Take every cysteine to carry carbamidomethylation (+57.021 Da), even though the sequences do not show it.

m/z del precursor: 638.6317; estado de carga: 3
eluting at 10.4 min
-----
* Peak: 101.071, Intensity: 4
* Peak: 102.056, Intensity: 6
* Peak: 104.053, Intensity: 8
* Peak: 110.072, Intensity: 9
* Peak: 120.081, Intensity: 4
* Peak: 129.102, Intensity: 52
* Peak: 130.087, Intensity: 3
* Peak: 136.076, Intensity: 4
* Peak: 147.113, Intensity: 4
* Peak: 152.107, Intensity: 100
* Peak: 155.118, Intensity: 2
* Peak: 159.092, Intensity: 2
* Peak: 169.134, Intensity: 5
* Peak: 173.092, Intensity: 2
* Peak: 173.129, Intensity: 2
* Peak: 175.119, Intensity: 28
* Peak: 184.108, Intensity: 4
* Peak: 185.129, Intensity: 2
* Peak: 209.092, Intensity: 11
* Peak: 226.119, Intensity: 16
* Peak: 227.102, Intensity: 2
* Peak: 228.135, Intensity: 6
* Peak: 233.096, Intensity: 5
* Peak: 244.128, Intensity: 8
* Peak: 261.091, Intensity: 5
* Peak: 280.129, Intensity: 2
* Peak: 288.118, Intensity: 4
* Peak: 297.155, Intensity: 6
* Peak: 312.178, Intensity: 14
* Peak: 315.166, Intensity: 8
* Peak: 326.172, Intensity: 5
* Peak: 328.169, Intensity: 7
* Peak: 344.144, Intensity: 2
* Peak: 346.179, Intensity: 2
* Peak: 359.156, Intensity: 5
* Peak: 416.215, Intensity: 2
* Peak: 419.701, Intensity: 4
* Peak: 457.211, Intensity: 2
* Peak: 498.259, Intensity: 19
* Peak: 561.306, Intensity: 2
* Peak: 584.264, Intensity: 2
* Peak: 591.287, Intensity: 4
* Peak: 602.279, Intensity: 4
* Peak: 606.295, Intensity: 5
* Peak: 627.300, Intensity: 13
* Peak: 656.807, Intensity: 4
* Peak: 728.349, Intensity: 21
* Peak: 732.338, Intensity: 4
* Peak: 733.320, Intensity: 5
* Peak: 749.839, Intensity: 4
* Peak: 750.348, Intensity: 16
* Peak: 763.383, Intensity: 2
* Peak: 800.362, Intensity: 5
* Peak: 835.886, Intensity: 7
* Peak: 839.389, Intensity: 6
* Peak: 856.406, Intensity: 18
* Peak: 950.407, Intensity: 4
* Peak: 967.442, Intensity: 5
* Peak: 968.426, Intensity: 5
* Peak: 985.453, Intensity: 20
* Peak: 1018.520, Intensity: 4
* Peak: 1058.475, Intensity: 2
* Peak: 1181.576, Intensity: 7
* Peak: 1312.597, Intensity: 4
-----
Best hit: DKATGEMK[+68.0262]EQTEWHR, 0.99
Molecular formula: C81H124N24O28S; Explained intensity: 56%; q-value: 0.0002; Source protein: Single-stranded DNA-binding protein (ssb, P0AGE2); Protein positions: 43-57
Labelled peaks:
-----
* Peak: 101.071, Intensity: 4 "Imm-Q"
* Peak: 102.056, Intensity: 6 "Imm-E"
* Peak: 104.053, Intensity: 8 "Imm-M"
* Peak: 110.072, Intensity: 9 "Imm-H"
* Peak: 120.081, Intensity: 4 "?"
* Peak: 129.102, Intensity: 52 "?"
* Peak: 130.087, Intensity: 3 "?"
* Peak: 136.076, Intensity: 4 "?"
* Peak: 147.113, Intensity: 4 "?"
* Peak: 152.107, Intensity: 100 "?"
* Peak: 155.118, Intensity: 2 "?"
* Peak: 159.092, Intensity: 2 "Imm-W"
* Peak: 169.134, Intensity: 5 "?"
* Peak: 173.092, Intensity: 2 "internal AT"
* Peak: 173.129, Intensity: 2 "?"
* Peak: 175.119, Intensity: 28 "y1"
* Peak: 184.108, Intensity: 4 "?"
* Peak: 185.129, Intensity: 2 "?"
* Peak: 209.092, Intensity: 11 "?"
* Peak: 226.119, Intensity: 16 "b2-H2O"
* Peak: 227.102, Intensity: 2 "b2-NH3"
* Peak: 228.135, Intensity: 6 "?"
* Peak: 233.096, Intensity: 5 "internal EM-CO"
* Peak: 244.128, Intensity: 8 "b2"
* Peak: 261.091, Intensity: 5 "internal EM"
* Peak: 280.129, Intensity: 2 "?"
* Peak: 288.118, Intensity: 4 "internal TGE"
* Peak: 297.155, Intensity: 6 "b3-H2O"
* Peak: 312.178, Intensity: 14 "y2"
* Peak: 315.166, Intensity: 8 "b3"
* Peak: 326.172, Intensity: 5 "internal K[+68.0262]E"
* Peak: 328.169, Intensity: 7 "internal MK[+68.0262]"
* Peak: 344.144, Intensity: 2 "?"
* Peak: 346.179, Intensity: 2 "?"
* Peak: 359.156, Intensity: 5 "internal EQT"
* Peak: 416.215, Intensity: 2 "b4"
* Peak: 419.701, Intensity: 4 "y6-H2O^2"
* Peak: 457.211, Intensity: 2 "internal EMK[+68.0262]"
* Peak: 498.259, Intensity: 19 "y3"
* Peak: 561.306, Intensity: 2 "?"
* Peak: 584.264, Intensity: 2 "b6-H2O"
* Peak: 591.287, Intensity: 4 "y8^2"
* Peak: 602.279, Intensity: 4 "b6"
* Peak: 606.295, Intensity: 5 "?"
* Peak: 627.300, Intensity: 13 "y4"
* Peak: 656.807, Intensity: 4 "y9^2"
* Peak: 728.349, Intensity: 21 "y5"
* Peak: 732.338, Intensity: 4 "?"
* Peak: 733.320, Intensity: 5 "b7"
* Peak: 749.839, Intensity: 4 "y11^2"
* Peak: 750.348, Intensity: 16 "?"
* Peak: 763.383, Intensity: 2 "?"
* Peak: 800.362, Intensity: 5 "y12^2"
* Peak: 835.886, Intensity: 7 "y13^2"
* Peak: 839.389, Intensity: 6 "y6-NH3"
* Peak: 856.406, Intensity: 18 "y6"
* Peak: 950.407, Intensity: 4 "?"
* Peak: 967.442, Intensity: 5 "y7-H2O"
* Peak: 968.426, Intensity: 5 "y7-NH3"
* Peak: 985.453, Intensity: 20 "y7"
* Peak: 1018.520, Intensity: 4 "?"
* Peak: 1058.475, Intensity: 2 "b9"
* Peak: 1181.576, Intensity: 7 "y8"
* Peak: 1312.597, Intensity: 4 "y9"
-----

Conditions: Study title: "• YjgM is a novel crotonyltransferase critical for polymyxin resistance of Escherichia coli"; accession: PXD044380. Biological source: Escherichia coli. Experimental condition: material: whole-cell protein; genotype: wild type; extract: crotonyl-lysine peptide enrichment. The peptides come from proteins digested with trypsin. MS instrument: Q Exactive | fragmentation: HCD.